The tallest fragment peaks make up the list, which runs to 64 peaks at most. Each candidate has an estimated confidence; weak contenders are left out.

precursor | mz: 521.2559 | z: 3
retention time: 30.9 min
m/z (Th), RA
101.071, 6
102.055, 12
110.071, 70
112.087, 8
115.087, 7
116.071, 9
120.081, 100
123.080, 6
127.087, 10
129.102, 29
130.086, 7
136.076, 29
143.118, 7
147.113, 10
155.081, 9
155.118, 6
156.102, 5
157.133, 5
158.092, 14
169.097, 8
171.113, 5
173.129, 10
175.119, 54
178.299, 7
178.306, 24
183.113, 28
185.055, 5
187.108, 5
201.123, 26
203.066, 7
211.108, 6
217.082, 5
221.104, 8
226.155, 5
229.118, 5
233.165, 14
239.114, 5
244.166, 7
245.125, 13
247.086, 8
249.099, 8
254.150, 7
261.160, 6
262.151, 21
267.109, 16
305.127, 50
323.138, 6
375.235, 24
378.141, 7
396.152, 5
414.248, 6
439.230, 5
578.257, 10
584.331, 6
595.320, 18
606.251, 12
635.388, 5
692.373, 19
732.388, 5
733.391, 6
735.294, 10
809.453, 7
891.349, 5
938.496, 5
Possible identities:
#1 EVEEHESSLFLSR - 0.99
Modified residues: none; Error: +2.5 ppm; Intensity explained: 52%; Bond coverage: 7 of 12; Protein: Gelsolin-like domain-containing protein (O3P69_013724, A0AAW0SQ84); Protein's organism: Scylla paramamosain; Observed mass: 1560.746 Da; Residues whose order the peaks leave open: E1-V2, E3-H5, L9-F10
Identified fragments:
* 120.081 = immonium F
* 110.071 = immonium H
* 175.119 = y1
* 201.123 = a2
* 375.235 = y3
* 262.151 = y2
* 267.109 = internal EH
* 158.092 = y1-NH3
* 233.165 = internal LF-CO
* 245.125 = y2-NH3
* 606.251 = b5-H2O
* 102.055 = a1
* 735.294 = b6-H2O
* 249.099 = internal EH-H2O
* 112.087 = immonium R-NH3
* 378.141 = internal EEH-H2O
* 809.453 = y7
* 211.108 = b2-H2O
* 261.160 = internal LF
* 396.152 = internal EEH
* 635.388 = y5
* 239.114 = internal EH-CO
* 217.082 = internal ES
* 229.118 = b2
* 938.496 = y8

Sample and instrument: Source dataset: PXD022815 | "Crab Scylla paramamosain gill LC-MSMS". Sample from Scylla paramamosain. The protease used was trypsin. For these measurements the instrument was Orbitrap Fusion Lumos and fragmentation was done by HCD.